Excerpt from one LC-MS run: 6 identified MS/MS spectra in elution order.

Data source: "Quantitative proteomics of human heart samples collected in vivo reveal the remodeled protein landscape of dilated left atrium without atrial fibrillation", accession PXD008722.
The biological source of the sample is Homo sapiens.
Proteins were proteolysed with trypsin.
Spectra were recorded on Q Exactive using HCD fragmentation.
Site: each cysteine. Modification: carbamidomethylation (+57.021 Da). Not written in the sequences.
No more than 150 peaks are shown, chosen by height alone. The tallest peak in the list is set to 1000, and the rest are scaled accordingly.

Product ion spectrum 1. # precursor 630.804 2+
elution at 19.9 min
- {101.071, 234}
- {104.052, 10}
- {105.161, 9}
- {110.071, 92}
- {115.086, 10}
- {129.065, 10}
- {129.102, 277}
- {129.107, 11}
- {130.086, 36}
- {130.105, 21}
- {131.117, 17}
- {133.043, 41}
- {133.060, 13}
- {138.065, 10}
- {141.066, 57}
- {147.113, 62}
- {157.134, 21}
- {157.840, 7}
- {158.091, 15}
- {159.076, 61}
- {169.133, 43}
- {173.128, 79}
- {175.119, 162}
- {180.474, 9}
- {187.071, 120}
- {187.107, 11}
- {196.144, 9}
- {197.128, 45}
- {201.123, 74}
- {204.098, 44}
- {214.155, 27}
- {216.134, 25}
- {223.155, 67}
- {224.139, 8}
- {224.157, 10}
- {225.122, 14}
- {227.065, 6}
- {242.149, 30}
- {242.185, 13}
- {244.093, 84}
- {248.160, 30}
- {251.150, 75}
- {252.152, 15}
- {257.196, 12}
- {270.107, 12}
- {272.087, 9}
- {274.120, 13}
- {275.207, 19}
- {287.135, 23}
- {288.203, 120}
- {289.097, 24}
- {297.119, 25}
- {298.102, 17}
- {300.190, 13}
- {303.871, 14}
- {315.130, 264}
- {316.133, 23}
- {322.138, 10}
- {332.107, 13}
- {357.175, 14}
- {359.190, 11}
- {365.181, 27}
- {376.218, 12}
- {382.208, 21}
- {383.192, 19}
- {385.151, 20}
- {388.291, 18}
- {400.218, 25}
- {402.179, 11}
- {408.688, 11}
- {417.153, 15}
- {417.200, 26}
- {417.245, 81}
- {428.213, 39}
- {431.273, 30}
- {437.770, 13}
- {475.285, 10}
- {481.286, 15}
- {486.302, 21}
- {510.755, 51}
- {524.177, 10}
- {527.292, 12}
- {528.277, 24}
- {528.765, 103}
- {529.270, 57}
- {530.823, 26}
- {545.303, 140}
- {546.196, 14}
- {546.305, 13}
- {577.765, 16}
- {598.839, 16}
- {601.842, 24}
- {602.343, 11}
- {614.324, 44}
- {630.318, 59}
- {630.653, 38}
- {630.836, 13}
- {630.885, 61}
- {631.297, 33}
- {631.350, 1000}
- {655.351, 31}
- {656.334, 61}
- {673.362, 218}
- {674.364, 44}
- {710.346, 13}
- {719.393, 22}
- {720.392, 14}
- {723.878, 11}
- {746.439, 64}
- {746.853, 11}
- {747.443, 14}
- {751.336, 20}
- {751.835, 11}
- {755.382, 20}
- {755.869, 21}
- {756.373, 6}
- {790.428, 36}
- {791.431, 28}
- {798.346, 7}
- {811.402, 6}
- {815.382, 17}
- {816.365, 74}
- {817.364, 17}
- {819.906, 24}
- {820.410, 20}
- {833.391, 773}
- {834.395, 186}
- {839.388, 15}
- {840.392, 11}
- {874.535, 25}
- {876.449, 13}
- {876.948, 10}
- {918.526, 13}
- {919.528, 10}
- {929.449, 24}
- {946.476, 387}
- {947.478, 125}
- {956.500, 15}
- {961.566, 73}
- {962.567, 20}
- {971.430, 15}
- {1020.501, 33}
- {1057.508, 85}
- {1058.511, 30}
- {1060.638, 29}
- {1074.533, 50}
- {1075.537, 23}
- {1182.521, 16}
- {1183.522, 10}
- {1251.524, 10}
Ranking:
1) ADQLCQQELR [firm, 99%]
Chemical formula: C50H85N17O19S | Calculated mass: 1259.5928 Da | Bonds covered: 8 of 9
Peak identities: y1 +R 175.119; y2 +L 288.203; y3 +E 417.245; y4 +Q 545.303; y5 +Q 673.362; y6 +C 833.391; y6++ 417.200; y7 +L 946.476; y8 +Q 1074.533; b2 +AD 187.071; b3 +Q 315.130; b4 +L 428.213; y1-NH3 158.091; y3-NH3 400.218; y4-H2O 527.292; y4-NH3 528.277; y5-H2O 655.351; y5-NH3 656.334; y6-H2O 815.382; y6-NH3 816.365; y6-NH3++ 408.688; y7-NH3 929.449; y8-NH3 1057.508; y8-H2O++ 528.765; b3-H2O 297.119; b3-NH3 298.102; a2 159.076; a3 287.135; internal QL-CO 214.155; internal QL 242.149; internal DQ 244.093; internal LC 274.120; internal CQ 289.097; internal DQL 357.175; internal QLC 402.179; internal CQQ 417.153; internal CQQE 546.196; imm(Q) 101.071; imm(C(cam)) 133.043; b3 iso1 316.133; y8-H2O++ iso1 529.270; y4 iso1 546.305; y5 iso1 674.364; y6-NH3 iso1 817.364; y6 iso1 834.395; y7 iso1 947.478; y8-NH3 iso1 1058.511; y8 iso1 1075.537

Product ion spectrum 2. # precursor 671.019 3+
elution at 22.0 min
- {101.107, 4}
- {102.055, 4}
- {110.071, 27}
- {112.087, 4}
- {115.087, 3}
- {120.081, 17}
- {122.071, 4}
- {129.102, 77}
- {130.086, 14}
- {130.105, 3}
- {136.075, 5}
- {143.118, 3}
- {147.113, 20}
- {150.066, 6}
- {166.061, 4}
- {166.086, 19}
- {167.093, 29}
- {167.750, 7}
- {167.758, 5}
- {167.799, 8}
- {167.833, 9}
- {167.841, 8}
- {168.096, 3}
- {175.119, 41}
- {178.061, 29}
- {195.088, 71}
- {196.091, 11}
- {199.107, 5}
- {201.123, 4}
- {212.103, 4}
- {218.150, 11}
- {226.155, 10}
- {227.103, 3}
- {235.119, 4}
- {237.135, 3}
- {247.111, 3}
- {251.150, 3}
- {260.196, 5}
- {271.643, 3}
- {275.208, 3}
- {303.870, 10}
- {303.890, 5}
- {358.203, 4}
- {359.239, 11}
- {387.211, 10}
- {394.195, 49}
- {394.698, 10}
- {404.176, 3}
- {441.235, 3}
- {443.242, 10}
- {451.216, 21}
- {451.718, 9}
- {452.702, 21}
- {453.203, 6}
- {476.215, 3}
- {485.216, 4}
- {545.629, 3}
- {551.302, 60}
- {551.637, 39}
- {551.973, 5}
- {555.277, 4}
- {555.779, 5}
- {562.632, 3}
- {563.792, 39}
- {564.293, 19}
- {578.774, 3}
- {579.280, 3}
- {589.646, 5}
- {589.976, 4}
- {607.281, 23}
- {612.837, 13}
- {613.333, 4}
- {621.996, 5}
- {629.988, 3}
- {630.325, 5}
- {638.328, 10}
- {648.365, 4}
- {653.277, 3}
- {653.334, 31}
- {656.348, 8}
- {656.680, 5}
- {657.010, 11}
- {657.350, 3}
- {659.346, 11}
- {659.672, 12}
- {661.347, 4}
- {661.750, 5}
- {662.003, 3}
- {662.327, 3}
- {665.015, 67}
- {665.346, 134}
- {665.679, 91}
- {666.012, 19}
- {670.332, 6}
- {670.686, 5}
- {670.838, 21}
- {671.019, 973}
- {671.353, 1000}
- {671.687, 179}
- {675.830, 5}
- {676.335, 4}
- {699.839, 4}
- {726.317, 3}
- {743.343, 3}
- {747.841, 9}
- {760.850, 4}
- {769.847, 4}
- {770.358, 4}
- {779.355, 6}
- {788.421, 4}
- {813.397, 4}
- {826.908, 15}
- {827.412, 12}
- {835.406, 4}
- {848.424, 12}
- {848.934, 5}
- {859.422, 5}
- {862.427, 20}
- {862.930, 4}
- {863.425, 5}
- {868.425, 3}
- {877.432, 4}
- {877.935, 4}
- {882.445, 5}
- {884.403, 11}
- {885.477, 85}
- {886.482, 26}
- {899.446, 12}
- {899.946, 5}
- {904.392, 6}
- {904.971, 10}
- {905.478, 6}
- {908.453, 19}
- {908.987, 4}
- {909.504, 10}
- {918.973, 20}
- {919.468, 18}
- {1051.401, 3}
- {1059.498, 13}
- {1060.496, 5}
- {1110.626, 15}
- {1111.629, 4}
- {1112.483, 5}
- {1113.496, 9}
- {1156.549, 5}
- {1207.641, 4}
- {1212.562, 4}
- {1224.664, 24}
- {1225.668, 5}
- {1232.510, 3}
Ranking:
1) FPDRRDNPKPNVSEALR [good, 90%]
Chemical formula: C86H139N29O27 | Calculated mass: 2010.0395 Da | Bonds covered: 10 of 16
Peak identities: y1 +R 175.119; y3 +AL 359.239; y7 788.421; y8 +P 885.477; y8++ 443.242; y10 +PK 1110.626; y11 +N 1224.664; y11++ 612.837; y14+++ +RRD 551.302; y15+++ +D 589.646; y16+++ +P 621.996; b6++ 394.195; b7++ +N 451.216; b9++ +PK 563.792; b14++ 826.908; b15++ +A 862.427; b16++ +L 918.973; y11-NH3 1207.641; y12-H2O++ 661.347; b6-NH3 770.358; b7-NH3 884.403; b9-NH3++ 555.277; prec-H2O+++ 665.015; prec-NH3+++ 665.346; prec+++ 671.019; internal NP 212.103; internal PK 226.155; imm(K) 101.107; imm(E) 102.055; imm(R-NH3) 112.087; imm(F) 120.081; b6++ iso1 394.698; b7++ iso1 451.718; y14+++ iso1 551.637; y14+++ iso2 551.973; b9-NH3++ iso1 555.779; b9++ iso1 564.293; y15+++ iso1 589.976; y11++ iso1 613.333; prec-NH3+++ iso1 665.679; prec-NH3+++ iso2 666.012; prec+++ iso1 671.353; prec+++ iso2 671.687; b14++ iso1 827.412; b15++ iso1 862.930; b15++ iso2 863.425; y8 iso1 886.482; b16++ iso1 919.468; y10 iso1 1111.629; y11 iso1 1225.668

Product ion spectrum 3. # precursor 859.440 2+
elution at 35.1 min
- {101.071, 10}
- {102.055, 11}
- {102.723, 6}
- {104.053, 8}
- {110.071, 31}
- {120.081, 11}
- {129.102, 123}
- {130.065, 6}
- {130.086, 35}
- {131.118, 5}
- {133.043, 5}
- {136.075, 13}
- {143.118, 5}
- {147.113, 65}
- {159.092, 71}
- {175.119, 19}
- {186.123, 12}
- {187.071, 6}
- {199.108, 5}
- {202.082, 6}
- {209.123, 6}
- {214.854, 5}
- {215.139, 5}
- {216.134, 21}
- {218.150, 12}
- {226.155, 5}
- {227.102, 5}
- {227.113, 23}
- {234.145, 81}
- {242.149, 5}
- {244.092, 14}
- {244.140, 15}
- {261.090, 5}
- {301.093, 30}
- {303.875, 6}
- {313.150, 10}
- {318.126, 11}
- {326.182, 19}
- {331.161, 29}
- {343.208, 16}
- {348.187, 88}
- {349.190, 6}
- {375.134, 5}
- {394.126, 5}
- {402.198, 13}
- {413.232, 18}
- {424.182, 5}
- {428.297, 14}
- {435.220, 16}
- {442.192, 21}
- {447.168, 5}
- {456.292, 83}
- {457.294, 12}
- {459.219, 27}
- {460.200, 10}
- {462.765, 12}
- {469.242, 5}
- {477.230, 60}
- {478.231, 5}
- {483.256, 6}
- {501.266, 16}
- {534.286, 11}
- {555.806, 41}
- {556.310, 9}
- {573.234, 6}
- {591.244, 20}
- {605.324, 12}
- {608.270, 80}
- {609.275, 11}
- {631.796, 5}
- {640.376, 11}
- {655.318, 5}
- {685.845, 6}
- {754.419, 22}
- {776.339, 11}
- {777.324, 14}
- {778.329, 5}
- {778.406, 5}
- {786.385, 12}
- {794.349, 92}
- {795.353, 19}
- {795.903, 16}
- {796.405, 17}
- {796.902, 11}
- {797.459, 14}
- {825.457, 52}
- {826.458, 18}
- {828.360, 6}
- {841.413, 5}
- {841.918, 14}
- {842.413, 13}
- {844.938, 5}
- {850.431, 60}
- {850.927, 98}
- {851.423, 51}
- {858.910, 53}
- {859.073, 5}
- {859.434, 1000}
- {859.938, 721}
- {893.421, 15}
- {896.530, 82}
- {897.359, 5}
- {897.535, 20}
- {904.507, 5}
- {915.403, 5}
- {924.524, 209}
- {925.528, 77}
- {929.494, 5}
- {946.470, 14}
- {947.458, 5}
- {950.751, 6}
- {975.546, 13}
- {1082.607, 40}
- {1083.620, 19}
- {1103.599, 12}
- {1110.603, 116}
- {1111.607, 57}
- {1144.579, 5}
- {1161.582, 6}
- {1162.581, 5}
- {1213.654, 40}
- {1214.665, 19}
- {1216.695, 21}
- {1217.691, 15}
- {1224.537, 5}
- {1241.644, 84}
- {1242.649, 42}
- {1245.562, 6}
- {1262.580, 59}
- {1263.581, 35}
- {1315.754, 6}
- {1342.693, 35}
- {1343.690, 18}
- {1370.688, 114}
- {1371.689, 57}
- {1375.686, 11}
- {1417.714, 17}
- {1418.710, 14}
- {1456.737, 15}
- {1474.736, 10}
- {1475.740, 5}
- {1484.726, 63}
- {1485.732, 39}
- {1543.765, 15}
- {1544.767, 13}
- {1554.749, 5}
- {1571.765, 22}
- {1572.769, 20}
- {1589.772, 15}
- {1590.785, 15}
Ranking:
1) SRVLPSNAVWMENSK [firm, 99%]
Chemical formula: C74H120N22O23S | Calculated mass: 1716.8617 Da | Bonds covered: 12 of 14
Peak identities: y1 +K 147.113; y2 +S 234.145; y3 +N 348.187; y4 +E 477.230; y5 +M 608.270; y6 +W 794.349; y7 +V 893.421; y11 1262.580; y11++ 631.796; y13 +VL 1474.736; b2 +SR 244.140; b3 +V 343.208; b4 +L 456.292; b6 +PS 640.376; b7 +N 754.419; b8 +A 825.457; b8++ 413.232; b9 +V 924.524; b9++ 462.765; b10 +W 1110.603; b10++ 555.806; b11 +M 1241.644; b12 +E 1370.688; b12++ 685.845; b13 +N 1484.726; b14 +S 1571.765; b14++ 786.385; y1-H2O 129.102; y1-NH3 130.086; y2-H2O 216.134; y3-NH3 331.161; y4-H2O 459.219; y4-NH3 460.200; y5-NH3 591.244; y6-H2O 776.339; y6-NH3 777.324; y11-NH3 1245.562; b2-NH3 227.113; b3-NH3 326.182; a4 428.297; a8 797.459; a9 896.530; a10 1082.607; a11 1213.654; a12 1342.693; a13 1456.737; a14 1543.765; prec-H2O++ 850.431; prec-NH3++ 850.927; prec++ 859.434; internal SN 202.082; internal EN 244.092; internal ME 261.090; internal WM 318.126; internal MEN 375.134; internal WME 447.168; internal PSNAV 469.242; internal PSNAVW 655.318; imm(E) 102.055; imm(M) 104.053; imm(W) 159.092; y3 iso1 349.190; b4 iso1 457.294; y4 iso1 478.231; b10++ iso1 556.310; y5 iso1 609.275; y6-NH3 iso1 778.329; y6 iso1 795.353; b8 iso1 826.458; prec-NH3++ iso1 851.423; prec++ iso1 859.938; a9 iso1 897.535; b9 iso1 925.528; b10 iso1 1111.607; a11 iso1 1214.665; b11 iso1 1242.649; y11 iso1 1263.581; a12 iso1 1343.690; b12 iso1 1371.689; y13 iso1 1475.740; b13 iso1 1485.732; a14 iso1 1544.767; b14 iso1 1572.769

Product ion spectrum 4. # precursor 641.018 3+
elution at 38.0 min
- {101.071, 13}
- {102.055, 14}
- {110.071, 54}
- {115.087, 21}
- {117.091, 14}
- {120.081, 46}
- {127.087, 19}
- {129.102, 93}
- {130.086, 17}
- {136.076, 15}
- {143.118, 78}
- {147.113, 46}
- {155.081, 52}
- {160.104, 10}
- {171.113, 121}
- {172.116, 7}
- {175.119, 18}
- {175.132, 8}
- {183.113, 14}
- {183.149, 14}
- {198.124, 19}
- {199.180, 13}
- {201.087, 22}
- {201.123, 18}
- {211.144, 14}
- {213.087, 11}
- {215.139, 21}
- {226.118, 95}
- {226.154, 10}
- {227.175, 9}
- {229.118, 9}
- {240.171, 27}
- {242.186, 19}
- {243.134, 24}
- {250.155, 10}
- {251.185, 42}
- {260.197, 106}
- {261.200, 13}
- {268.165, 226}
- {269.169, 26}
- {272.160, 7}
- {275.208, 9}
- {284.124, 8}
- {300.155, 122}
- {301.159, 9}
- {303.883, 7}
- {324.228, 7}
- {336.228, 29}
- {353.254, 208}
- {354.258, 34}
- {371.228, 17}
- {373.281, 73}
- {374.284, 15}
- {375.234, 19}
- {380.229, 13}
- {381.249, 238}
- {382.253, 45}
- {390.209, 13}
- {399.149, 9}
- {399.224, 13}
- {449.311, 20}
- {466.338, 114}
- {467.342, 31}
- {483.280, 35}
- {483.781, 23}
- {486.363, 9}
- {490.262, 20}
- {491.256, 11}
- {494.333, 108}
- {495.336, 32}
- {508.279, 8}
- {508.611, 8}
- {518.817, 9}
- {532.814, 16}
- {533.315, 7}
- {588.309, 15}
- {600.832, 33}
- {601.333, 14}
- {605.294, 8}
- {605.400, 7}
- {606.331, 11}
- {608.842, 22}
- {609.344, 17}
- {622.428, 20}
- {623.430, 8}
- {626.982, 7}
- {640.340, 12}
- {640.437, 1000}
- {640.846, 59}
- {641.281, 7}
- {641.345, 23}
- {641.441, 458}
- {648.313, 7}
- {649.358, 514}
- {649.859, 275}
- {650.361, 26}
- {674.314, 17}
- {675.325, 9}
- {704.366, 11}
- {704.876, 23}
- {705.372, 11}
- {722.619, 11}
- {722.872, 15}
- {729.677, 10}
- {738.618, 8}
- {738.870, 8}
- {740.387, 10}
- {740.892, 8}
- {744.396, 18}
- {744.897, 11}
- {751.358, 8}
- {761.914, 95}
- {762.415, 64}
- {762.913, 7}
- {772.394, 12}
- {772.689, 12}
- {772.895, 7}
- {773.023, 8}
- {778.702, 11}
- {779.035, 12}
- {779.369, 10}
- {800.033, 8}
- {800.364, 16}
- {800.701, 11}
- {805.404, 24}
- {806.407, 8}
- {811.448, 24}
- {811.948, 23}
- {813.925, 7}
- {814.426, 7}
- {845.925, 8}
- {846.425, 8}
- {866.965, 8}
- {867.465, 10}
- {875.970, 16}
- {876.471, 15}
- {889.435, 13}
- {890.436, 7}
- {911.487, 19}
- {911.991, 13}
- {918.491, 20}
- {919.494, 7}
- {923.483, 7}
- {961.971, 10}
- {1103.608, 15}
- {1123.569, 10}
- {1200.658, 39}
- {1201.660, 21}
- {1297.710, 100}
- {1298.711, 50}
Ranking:
1) VAEVPQPPGKITVDDVTR [firm, 99%]
Chemical formula: C84H141N23O28 | Calculated mass: 1920.0316 Da | Bonds covered: 13 of 17
Peak identities: y1 +R 175.119; y3 +VT 375.234; y4 +D 490.262; y5 +D 605.294; y7 +TV 805.404; y8 +I 918.491; y10 +GK 1103.608; y11 +P 1200.658; y11++ 600.832; y12 +P 1297.710; y12++ 649.358; y14++ +PQ 761.914; y15++ +V 811.448; y16++ +E 875.970; y17++ +A 911.487; b2 +VA 171.113; b3 +E 300.155; b4 +V 399.224; y13-NH3++ 704.876; y16-H2O++ 866.965; a2 143.118; a3 272.160; a4 371.228; internal PPGK 380.229; imm(Q) 101.071; imm(E) 102.055; b2 iso1 172.116; b3 iso1 301.159; y11++ iso1 601.333; y12++ iso1 649.859; y12++ iso2 650.361; y13-NH3++ iso1 705.372; y14++ iso1 762.415; y14++ iso2 762.913; y7 iso1 806.407; y15++ iso1 811.948; y16-H2O++ iso1 867.465; y16++ iso1 876.471; y17++ iso1 911.991; y8 iso1 919.494; y11 iso1 1201.660; y12 iso1 1298.711

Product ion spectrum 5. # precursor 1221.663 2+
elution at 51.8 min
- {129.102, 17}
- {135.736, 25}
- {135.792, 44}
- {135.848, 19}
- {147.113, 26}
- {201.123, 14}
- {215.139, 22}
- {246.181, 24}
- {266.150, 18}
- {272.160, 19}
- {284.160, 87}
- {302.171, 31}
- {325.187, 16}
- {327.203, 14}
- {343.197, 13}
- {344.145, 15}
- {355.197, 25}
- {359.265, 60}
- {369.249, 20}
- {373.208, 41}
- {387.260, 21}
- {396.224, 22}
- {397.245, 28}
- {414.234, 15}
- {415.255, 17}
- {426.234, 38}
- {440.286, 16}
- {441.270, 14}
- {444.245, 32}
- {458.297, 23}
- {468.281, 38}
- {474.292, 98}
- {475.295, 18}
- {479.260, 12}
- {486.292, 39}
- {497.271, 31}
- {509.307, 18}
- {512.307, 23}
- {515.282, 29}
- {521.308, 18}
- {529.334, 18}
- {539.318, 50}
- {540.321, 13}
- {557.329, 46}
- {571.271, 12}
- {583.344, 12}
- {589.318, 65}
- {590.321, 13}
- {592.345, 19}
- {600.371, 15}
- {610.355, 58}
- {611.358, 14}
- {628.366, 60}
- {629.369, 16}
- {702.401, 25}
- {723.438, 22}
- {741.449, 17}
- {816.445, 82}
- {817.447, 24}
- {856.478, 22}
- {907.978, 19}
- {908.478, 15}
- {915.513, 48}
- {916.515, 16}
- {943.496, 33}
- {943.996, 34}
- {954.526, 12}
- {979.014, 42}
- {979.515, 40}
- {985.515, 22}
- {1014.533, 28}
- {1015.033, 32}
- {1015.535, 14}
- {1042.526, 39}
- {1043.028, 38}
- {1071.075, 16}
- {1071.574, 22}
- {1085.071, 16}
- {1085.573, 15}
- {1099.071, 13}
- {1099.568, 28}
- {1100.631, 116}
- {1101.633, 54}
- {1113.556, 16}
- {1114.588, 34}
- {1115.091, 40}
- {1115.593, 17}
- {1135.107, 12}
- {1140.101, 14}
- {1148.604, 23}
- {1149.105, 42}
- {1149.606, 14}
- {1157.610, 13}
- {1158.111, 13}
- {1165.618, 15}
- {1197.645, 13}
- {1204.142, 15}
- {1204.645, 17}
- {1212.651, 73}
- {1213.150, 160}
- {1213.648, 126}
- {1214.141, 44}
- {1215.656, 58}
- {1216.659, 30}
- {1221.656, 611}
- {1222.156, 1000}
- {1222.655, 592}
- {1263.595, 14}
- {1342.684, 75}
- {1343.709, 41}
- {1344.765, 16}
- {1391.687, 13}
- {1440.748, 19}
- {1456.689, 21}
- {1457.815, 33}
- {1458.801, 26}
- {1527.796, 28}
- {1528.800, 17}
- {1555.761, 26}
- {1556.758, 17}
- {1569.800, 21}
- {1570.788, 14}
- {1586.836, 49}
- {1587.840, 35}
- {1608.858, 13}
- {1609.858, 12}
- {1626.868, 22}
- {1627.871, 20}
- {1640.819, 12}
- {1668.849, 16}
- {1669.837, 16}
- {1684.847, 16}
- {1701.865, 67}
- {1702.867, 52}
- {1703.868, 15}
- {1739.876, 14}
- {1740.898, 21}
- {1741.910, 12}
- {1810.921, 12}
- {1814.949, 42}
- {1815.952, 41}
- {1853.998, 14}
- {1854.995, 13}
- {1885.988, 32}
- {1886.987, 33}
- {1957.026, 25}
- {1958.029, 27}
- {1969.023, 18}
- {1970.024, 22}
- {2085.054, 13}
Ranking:
1) LTSLAAALDENKDGKVNIDDLVK [firm, 99%]
Chemical formula: C105H180N28O38 | Calculated mass: 2441.3013 Da | Bonds covered: 20 of 22
Peak identities: y1 +K 147.113; y2 +V 246.181; y3 +L 359.265; y4 +D 474.292; y5 +D 589.318; y6 +I 702.401; y7 +N 816.445; y8 +V 915.513; y10 +GK 1100.631; y11 +D 1215.656; y14 +ENK 1586.836; y15 +D 1701.865; y16 +L 1814.949; y16++ 907.978; y17 +A 1885.988; y17++ 943.496; y18 +A 1957.026; y18++ 979.014; y19++ +A 1014.533; y20++ +L 1071.075; y21++ +S 1114.588; b2 +LT 215.139; b3 +S 302.171; b4 +L 415.255; b5 +A 486.292; b6 +A 557.329; b7 +A 628.366; b8 +L 741.449; b9 +D 856.478; b10 +E 985.515; b11 +N 1099.568; b13 +KD 1342.684; b15 +GK 1527.796; b16 +V 1626.868; b17 +N 1740.898; b18 +I 1853.998; b19 +D 1969.023; b20++ +D 1042.526; b21++ +L 1099.071; b22++ +V 1148.604; y1-H2O 129.102; y11-H2O 1197.645; y14-NH3 1569.800; y15-NH3 1684.847; b3-H2O 284.160; b4-H2O 397.245; b5-H2O 468.281; b6-H2O 539.318; b7-H2O 610.355; b8-H2O 723.438; b16-H2O 1608.858; b22-NH3++ 1140.101; a4 387.260; a5 458.297; a6 529.334; a7 600.371; a11 1071.574; prec-H2O++ 1212.651; prec-NH3++ 1213.150; prec++ 1221.656; internal SL 201.123; internal SLA 272.160; internal VNI 327.203; internal SLAA 343.197; internal IDD 344.145; internal TSLA 373.208; y4 iso1 475.295; b6-H2O iso1 540.321; y5 iso1 590.321; b7-H2O iso1 611.358; b7 iso1 629.369; y7 iso1 817.447; y16++ iso1 908.478; y8 iso1 916.515; y17++ iso1 943.996; y18++ iso1 979.515; y19++ iso1 1015.033; y19++ iso2 1015.535; b20++ iso1 1043.028; y10 iso1 1101.633; y21++ iso1 1115.091; y21++ iso2 1115.593; b22++ iso1 1149.105; b22++ iso2 1149.606; prec-NH3++ iso1 1213.648; prec-NH3++ iso2 1214.141; y11 iso1 1216.659; prec++ iso1 1222.156; prec++ iso2 1222.655; b15 iso1 1528.800; y14 iso1 1587.840; b16-H2O iso1 1609.858; b16 iso1 1627.871; y15 iso1 1702.867; y15 iso2 1703.868; b17 iso1 1741.910; y16 iso1 1815.952; b18 iso1 1854.995; y17 iso1 1886.987; y18 iso1 1958.029; b19 iso1 1970.024

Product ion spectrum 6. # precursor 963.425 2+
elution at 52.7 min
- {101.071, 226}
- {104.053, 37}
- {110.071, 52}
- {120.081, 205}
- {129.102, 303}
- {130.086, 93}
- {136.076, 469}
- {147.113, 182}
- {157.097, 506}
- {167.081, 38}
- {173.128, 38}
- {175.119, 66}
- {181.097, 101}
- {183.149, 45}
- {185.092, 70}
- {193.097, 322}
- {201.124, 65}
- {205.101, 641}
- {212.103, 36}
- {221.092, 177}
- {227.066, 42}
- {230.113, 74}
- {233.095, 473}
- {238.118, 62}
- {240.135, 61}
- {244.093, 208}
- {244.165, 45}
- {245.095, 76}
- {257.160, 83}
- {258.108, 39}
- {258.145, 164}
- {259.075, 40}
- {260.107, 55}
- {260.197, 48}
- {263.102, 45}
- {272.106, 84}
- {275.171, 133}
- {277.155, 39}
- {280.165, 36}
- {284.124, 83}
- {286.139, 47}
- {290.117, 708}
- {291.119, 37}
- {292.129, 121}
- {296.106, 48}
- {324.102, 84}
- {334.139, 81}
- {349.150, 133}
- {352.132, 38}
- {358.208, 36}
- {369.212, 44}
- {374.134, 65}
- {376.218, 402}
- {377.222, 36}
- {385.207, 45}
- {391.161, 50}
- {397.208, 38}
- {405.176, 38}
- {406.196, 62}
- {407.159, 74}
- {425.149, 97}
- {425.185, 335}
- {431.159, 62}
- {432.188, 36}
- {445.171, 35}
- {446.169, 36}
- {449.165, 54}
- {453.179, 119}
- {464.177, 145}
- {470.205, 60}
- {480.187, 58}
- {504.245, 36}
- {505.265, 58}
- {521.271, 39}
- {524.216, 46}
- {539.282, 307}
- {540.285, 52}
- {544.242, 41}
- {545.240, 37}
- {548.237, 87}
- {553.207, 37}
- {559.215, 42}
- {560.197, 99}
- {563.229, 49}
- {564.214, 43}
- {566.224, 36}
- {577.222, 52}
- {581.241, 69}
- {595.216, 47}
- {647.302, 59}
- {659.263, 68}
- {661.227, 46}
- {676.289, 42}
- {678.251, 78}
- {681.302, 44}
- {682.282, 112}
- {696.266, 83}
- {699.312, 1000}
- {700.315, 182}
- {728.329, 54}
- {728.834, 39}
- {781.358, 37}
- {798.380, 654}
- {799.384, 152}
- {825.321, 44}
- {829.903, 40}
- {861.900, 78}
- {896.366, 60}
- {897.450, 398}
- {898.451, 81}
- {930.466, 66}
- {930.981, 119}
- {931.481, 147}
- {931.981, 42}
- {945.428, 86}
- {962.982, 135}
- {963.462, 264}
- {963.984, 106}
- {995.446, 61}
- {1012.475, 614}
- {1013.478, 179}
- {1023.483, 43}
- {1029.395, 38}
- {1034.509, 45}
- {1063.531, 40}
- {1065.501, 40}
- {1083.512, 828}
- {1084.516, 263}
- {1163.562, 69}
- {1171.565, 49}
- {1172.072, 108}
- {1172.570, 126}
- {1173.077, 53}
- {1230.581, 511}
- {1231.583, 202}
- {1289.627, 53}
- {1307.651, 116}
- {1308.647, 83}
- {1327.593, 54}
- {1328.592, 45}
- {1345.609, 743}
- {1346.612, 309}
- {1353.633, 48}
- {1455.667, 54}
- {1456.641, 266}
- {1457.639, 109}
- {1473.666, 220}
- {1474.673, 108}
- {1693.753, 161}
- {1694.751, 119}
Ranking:
1) TMGYQDFADVVCYTQK [firm, 99%]
Chemical formula: C84H124N20O28S2 | Calculated mass: 1924.8335 Da | Bonds covered: 14 of 15
Peak identities: y1 +K 147.113; y2 +Q 275.171; y3 +T 376.218; y4 +Y 539.282; y5 +C 699.312; y6 +V 798.380; y7 +V 897.450; y8 +D 1012.475; y9 +A 1083.512; y10 +F 1230.581; y11 +D 1345.609; y12 +Q 1473.666; y14 +GY 1693.753; b2 +TM 233.095; b3 +G 290.117; b4 +Y 453.179; b5 +Q 581.241; b6 +D 696.266; b9 +FAD 1029.395; y1-H2O 129.102; y1-NH3 130.086; y2-H2O 257.160; y2-NH3 258.145; y3-H2O 358.208; y4-H2O 521.271; y5-H2O 681.302; y5-NH3 682.282; y6-NH3 781.358; y8-NH3 995.446; y9-H2O 1065.501; y11-H2O 1327.593; y12-H2O 1455.667; y12-NH3 1456.641; y12-H2O++ 728.329; b3-H2O 272.106; b5-H2O 563.229; b5-NH3 564.214; b6-H2O 678.251; b7-H2O 825.321; b8-H2O 896.366; a2 205.101; a4 425.185; internal GY-CO 193.097; internal TQ-H2O 212.103; internal GY 221.092; internal TQ 230.113; internal QD 244.093; internal VC 260.107; internal DF 263.102; internal ADV 286.139; internal YQ 292.129; internal CY-CO 296.106; internal CY 324.102; internal DFA 334.139; internal GYQ 349.150; internal MGY 352.132; internal ADVV 385.207; internal QDF 391.161; internal YQD 407.159; internal CYT 425.149; internal DFAD 449.165; internal GYQD 464.177; internal MGYQ 480.187; internal VCYT 524.216; internal CYTQ 553.207; imm(Q) 101.071; imm(M) 104.053; imm(F) 120.081; imm(Y) 136.076; internal QD iso1 245.095; b3 iso1 291.119; y3 iso1 377.222; y4 iso1 540.285; y5 iso1 700.315; y12-H2O++ iso1 728.834; y6 iso1 799.384; y7 iso1 898.451; y8 iso1 1013.478; y9 iso1 1084.516; y10 iso1 1231.583; y11-H2O iso1 1328.592; y11 iso1 1346.612; y12-NH3 iso1 1457.639; y12 iso1 1474.673; y14 iso1 1694.751